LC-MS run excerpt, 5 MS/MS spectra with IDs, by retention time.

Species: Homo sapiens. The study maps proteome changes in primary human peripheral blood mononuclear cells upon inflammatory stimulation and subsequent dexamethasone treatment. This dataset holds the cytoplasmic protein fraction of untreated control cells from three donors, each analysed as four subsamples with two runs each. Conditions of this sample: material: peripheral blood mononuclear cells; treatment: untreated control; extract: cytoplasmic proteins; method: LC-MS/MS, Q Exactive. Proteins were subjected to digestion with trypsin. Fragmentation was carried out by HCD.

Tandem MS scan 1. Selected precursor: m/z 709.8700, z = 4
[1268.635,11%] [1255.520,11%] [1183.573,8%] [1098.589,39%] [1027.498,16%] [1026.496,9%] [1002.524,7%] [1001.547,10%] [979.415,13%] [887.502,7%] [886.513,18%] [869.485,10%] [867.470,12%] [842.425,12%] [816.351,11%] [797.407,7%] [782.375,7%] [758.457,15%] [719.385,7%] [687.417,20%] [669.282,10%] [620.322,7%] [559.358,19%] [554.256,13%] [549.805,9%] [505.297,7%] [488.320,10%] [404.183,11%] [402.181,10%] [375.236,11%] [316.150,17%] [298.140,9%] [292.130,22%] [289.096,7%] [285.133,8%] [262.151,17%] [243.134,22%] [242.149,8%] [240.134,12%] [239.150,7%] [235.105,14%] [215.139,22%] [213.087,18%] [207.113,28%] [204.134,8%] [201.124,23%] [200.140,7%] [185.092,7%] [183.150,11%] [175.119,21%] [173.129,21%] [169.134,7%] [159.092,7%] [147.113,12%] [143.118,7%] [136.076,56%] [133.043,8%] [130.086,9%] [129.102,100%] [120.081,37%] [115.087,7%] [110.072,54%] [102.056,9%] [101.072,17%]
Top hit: LSDLQKEAEKLESEHPDQAQAILSR picked at isotope +1
Posterior probability: 0.90
Formula: C120H199N35O44 | Theoretical neutral mass: 2834.4410 Da | Species: Homo sapiens | Measured neutral mass: 2835.451 Da (M+1 peak)
Peak identities:
[1268.635,11%] [none] [1255.520,11%] [none] [1183.573,8%] [none] [1098.589,39%] [y10] [1027.498,16%] [none] [1026.496,9%] [none] [1002.524,7%] [none] [1001.547,10%] [y9] [979.415,13%] [none] [887.502,7%] [none] [886.513,18%] [y8] [869.485,10%] [y8-NH3] [867.470,12%] [none] [842.425,12%] [none] [816.351,11%] [none] [797.407,7%] [b7-NH3] [782.375,7%] [y14-NH3++] [758.457,15%] [y7] [719.385,7%] [none] [687.417,20%] [y6] [669.282,10%] [none] [620.322,7%] [none] [559.358,19%] [y5] [554.256,13%] [none] [549.805,9%] [y10++] [505.297,7%] [none] [488.320,10%] [y4] [404.183,11%] [none] [402.181,10%] [none] [375.236,11%] [y3] [316.150,17%] [b3] [298.140,9%] [b3-H2O] [292.130,22%] [none] [289.096,7%] [none] [285.133,8%] [none] [262.151,17%] [y2] [243.134,22%] [none] [242.149,8%] [none] [240.134,12%] [none] [239.150,7%] [none] [235.105,14%] [none] [215.139,22%] [none] [213.087,18%] [none] [207.113,28%] [none] [204.134,8%] [none] [201.124,23%] [b2] [200.140,7%] [none] [185.092,7%] [none] [183.150,11%] [none] [175.119,21%] [y1] [173.129,21%] [a2] [169.134,7%] [none] [159.092,7%] [none] [147.113,12%] [none] [143.118,7%] [none] [136.076,56%] [none] [133.043,8%] [none] [130.086,9%] [none] [129.102,100%] [none] [120.081,37%] [none] [115.087,7%] [none] [110.072,54%] [imm(H)] [102.056,9%] [imm(E)] [101.072,17%] [imm(Q)]

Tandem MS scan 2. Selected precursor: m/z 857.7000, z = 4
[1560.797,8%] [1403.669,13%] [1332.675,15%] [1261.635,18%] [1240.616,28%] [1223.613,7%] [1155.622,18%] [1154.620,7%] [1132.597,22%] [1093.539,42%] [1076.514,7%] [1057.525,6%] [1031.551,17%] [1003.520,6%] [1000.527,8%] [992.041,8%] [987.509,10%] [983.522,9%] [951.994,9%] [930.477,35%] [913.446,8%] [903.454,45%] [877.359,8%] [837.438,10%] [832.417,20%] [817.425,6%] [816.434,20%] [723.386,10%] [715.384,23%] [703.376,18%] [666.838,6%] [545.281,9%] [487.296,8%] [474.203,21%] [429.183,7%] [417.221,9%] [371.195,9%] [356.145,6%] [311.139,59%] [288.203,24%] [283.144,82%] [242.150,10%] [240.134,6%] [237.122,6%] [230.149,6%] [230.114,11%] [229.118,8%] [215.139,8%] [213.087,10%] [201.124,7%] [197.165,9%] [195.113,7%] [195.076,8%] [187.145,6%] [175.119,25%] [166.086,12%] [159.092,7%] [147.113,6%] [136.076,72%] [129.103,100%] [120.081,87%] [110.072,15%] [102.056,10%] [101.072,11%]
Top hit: KIQELQNEKETLATQLDLAETKAESEQLAR
Posterior probability: 0.99
Formula: C145H247N41O54 | Theoretical neutral mass: 3426.7842 Da | Species: Homo sapiens | Measured neutral mass: 3426.771 Da
Peak identities:
[1560.797,8%] [y14] [1403.669,13%] [none] [1332.675,15%] [y12] [1261.635,18%] [y11] [1240.616,28%] [none] [1223.613,7%] [b10-NH3] [1155.622,18%] [none] [1154.620,7%] [none] [1132.597,22%] [y10] [1093.539,42%] [none] [1076.514,7%] [none] [1057.525,6%] [none] [1031.551,17%] [y9] [1003.520,6%] [none] [1000.527,8%] [none] [992.041,8%] [b17++] [987.509,10%] [y18++] [983.522,9%] [b8] [951.994,9%] [y17++] [930.477,35%] [none] [913.446,8%] [none] [903.454,45%] [y8] [877.359,8%] [none] [837.438,10%] [y15++] [832.417,20%] [y7] [817.425,6%] [none] [816.434,20%] [none] [723.386,10%] [y13++] [715.384,23%] [none] [703.376,18%] [y6] [666.838,6%] [y12++] [545.281,9%] [none] [487.296,8%] [y4] [474.203,21%] [none] [429.183,7%] [none] [417.221,9%] [none] [371.195,9%] [int IQE] [356.145,6%] [none] [311.139,59%] [none] [288.203,24%] [none] [283.144,82%] [none] [242.150,10%] [none] [240.134,6%] [none] [237.122,6%] [none] [230.149,6%] [none] [230.114,11%] [none] [229.118,8%] [none] [215.139,8%] [none] [213.087,10%] [none] [201.124,7%] [none] [197.165,9%] [none] [195.113,7%] [none] [195.076,8%] [none] [187.145,6%] [none] [175.119,25%] [y1] [166.086,12%] [none] [159.092,7%] [none] [147.113,6%] [none] [136.076,72%] [none] [129.103,100%] [none] [120.081,87%] [none] [110.072,15%] [none] [102.056,10%] [imm(E)] [101.072,11%] [imm(Q)]

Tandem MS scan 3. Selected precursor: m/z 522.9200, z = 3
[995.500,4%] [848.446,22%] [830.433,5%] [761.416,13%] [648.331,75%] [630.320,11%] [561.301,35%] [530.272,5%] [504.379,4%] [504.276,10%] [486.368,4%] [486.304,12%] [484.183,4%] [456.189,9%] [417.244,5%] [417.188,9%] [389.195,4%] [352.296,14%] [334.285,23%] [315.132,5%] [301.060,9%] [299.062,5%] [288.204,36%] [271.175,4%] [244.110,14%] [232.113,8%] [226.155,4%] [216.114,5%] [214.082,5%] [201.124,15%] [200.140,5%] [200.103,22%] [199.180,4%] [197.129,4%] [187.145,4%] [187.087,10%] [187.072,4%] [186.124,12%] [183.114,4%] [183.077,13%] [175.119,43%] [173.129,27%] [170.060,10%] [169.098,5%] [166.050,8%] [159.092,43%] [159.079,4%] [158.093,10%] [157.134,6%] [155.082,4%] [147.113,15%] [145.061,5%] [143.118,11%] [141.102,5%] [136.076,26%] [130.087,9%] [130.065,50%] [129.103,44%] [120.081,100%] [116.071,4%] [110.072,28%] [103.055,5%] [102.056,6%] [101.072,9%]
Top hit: AQEGWFSLSGSELR
Posterior probability: 0.90
Formula: C69H103N19O23 | Theoretical neutral mass: 1565.7474 Da | Species: Homo sapiens | Measured neutral mass: 1565.738 Da
Peak identities:
[995.500,4%] [none] [848.446,22%] [y8] [830.433,5%] [y8-H2O] [761.416,13%] [y7] [648.331,75%] [y6] [630.320,11%] [y6-H2O] [561.301,35%] [y5] [530.272,5%] [none] [504.379,4%] [none] [504.276,10%] [y4] [486.368,4%] [none] [486.304,12%] [none] [484.183,4%] [none] [456.189,9%] [none] [417.244,5%] [y3] [417.188,9%] [none] [389.195,4%] [none] [352.296,14%] [none] [334.285,23%] [none] [315.132,5%] [int QEG] [301.060,9%] [none] [299.062,5%] [none] [288.204,36%] [y2] [271.175,4%] [y2-NH3] [244.110,14%] [int GW] [232.113,8%] [none] [226.155,4%] [none] [216.114,5%] [int GW-CO] [214.082,5%] [none] [201.124,15%] [int SL] [200.140,5%] [none] [200.103,22%] [b2] [199.180,4%] [none] [197.129,4%] [none] [187.145,4%] [none] [187.087,10%] [none] [187.072,4%] [int EG] [186.124,12%] [none] [183.114,4%] [int SL-H2O] [183.077,13%] [b2-NH3] [175.119,43%] [y1] [173.129,27%] [int SL-CO] [170.060,10%] [none] [169.098,5%] [none] [166.050,8%] [none] [159.092,43%] [imm(W)] [159.079,4%] [none] [158.093,10%] [y1-NH3] [157.134,6%] [none] [155.082,4%] [none] [147.113,15%] [none] [145.061,5%] [int SG] [143.118,11%] [none] [141.102,5%] [none] [136.076,26%] [none] [130.087,9%] [none] [130.065,50%] [none] [129.103,44%] [none] [120.081,100%] [imm(F)] [116.071,4%] [none] [110.072,28%] [none] [103.055,5%] [none] [102.056,6%] [imm(E)] [101.072,9%] [imm(Q)]

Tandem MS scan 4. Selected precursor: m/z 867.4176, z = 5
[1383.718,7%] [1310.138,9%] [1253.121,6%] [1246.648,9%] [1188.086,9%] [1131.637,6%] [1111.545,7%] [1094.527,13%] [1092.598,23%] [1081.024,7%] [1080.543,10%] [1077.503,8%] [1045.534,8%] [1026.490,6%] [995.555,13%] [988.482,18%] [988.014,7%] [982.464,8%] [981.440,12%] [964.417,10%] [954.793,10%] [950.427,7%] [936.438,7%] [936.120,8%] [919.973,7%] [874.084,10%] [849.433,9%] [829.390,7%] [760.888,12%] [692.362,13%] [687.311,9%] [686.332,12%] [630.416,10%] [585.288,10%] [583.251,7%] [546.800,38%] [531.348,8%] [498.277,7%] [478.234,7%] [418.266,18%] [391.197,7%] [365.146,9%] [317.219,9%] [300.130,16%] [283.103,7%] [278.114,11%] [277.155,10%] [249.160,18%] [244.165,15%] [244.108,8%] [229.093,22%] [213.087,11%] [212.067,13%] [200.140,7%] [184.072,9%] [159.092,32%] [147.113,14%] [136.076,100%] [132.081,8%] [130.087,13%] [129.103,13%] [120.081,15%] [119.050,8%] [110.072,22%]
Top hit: NNAGFLSYNIYLTGWDESQANHFAVHHDEEKDVITGLK
Posterior probability: 0.99
Formula: C194H282N52O62 | Theoretical neutral mass: 4332.0512 Da | Species: Homo sapiens | Measured neutral mass: 4332.052 Da
Peak identities:
[1383.718,7%] [y12] [1310.138,9%] [y23++] [1253.121,6%] [none] [1246.648,9%] [y11] [1188.086,9%] [y21++] [1131.637,6%] [y10] [1111.545,7%] [none] [1094.527,13%] [b10] [1092.598,23%] [none] [1081.024,7%] [none] [1080.543,10%] [y19++] [1077.503,8%] [b10-NH3] [1045.534,8%] [none] [1026.490,6%] [none] [995.555,13%] [none] [988.482,18%] [y26+++] [988.014,7%] [y17++] [982.464,8%] [none] [981.440,12%] [b9] [964.417,10%] [b9-NH3] [954.793,10%] [y25+++] [950.427,7%] [none] [936.438,7%] [none] [936.120,8%] [none] [919.973,7%] [none] [874.084,10%] [none] [849.433,9%] [none] [829.390,7%] [none] [760.888,12%] [y13++] [692.362,13%] [y12++] [687.311,9%] [b7-NH3] [686.332,12%] [b7-H2O] [630.416,10%] [y6] [585.288,10%] [none] [583.251,7%] [none] [546.800,38%] [none] [531.348,8%] [y5] [498.277,7%] [none] [478.234,7%] [int LSYN] [418.266,18%] [y4] [391.197,7%] [int YNI] [365.146,9%] [int SYN] [317.219,9%] [y3] [300.130,16%] [b3] [283.103,7%] [b3-NH3] [278.114,11%] [int YN] [277.155,10%] [int IY] [249.160,18%] [int IY-CO] [244.165,15%] [none] [244.108,8%] [int GW] [229.093,22%] [b2] [213.087,11%] [none] [212.067,13%] [b2-NH3] [200.140,7%] [none] [184.072,9%] [none] [159.092,32%] [imm(W)] [147.113,14%] [y1] [136.076,100%] [imm(Y)] [132.081,8%] [none] [130.087,13%] [y1-NH3] [129.103,13%] [y1-H2O] [120.081,15%] [imm(F)] [119.050,8%] [none] [110.072,22%] [imm(H)]

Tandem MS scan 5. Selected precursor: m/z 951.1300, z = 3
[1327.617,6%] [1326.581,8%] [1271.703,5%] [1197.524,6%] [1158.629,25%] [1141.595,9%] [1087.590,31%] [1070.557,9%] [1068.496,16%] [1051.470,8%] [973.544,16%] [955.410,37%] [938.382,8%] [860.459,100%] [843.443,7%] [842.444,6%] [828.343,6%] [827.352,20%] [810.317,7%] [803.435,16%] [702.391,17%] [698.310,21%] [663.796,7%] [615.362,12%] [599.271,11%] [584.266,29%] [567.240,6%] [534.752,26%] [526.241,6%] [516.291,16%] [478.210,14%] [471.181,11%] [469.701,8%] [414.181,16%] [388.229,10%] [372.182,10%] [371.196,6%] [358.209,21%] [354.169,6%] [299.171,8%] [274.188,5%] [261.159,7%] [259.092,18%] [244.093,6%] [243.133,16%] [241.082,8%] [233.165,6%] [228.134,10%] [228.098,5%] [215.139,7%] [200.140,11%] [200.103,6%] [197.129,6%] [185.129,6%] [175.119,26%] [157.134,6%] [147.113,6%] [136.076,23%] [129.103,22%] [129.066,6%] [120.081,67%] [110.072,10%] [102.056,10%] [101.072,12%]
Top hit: [+43.0058]-M[+15.9949]GSENLNEQLEEFLANIGTSVQNVR
Posterior probability: 0.90
Formula: C118H191N35O45S | Theoretical neutral mass: 2850.3454 Da | Species: Homo sapiens | Measured neutral mass: 2850.368 Da
Peak identities:
[1327.617,6%] [none] [1326.581,8%] [none] [1271.703,5%] [y12] [1197.524,6%] [none] [1158.629,25%] [y11] [1141.595,9%] [y11-NH3] [1087.590,31%] [y10] [1070.557,9%] [y10-NH3] [1068.496,16%] [none] [1051.470,8%] [none] [973.544,16%] [y9] [955.410,37%] [none] [938.382,8%] [none] [860.459,100%] [y8] [843.443,7%] [y8-NH3] [842.444,6%] [y8-H2O] [828.343,6%] [none] [827.352,20%] [none] [810.317,7%] [none] [803.435,16%] [y7] [702.391,17%] [y6] [698.310,21%] [none] [663.796,7%] [none] [615.362,12%] [y5] [599.271,11%] [none] [584.266,29%] [none] [567.240,6%] [none] [534.752,26%] [none] [526.241,6%] [none] [516.291,16%] [y4] [478.210,14%] [none] [471.181,11%] [none] [469.701,8%] [none] [414.181,16%] [none] [388.229,10%] [y3] [372.182,10%] [none] [371.196,6%] [int EQL] [358.209,21%] [none] [354.169,6%] [none] [299.171,8%] [int LAN] [274.188,5%] [y2] [261.159,7%] [int FL] [259.092,18%] [int EE] [244.093,6%] [int EN] [243.133,16%] [int LE] [241.082,8%] [int EE-H2O] [233.165,6%] [int FL-CO] [228.134,10%] [int NL] [228.098,5%] [none] [215.139,7%] [int LE-CO] [200.140,11%] [int NL-CO] [200.103,6%] [none] [197.129,6%] [none] [185.129,6%] [int LA] [175.119,26%] [y1] [157.134,6%] [int LA-CO] [147.113,6%] [none] [136.076,23%] [none] [129.103,22%] [none] [129.066,6%] [none] [120.081,67%] [imm(F)] [110.072,10%] [none] [102.056,10%] [imm(E)] [101.072,12%] [imm(Q)]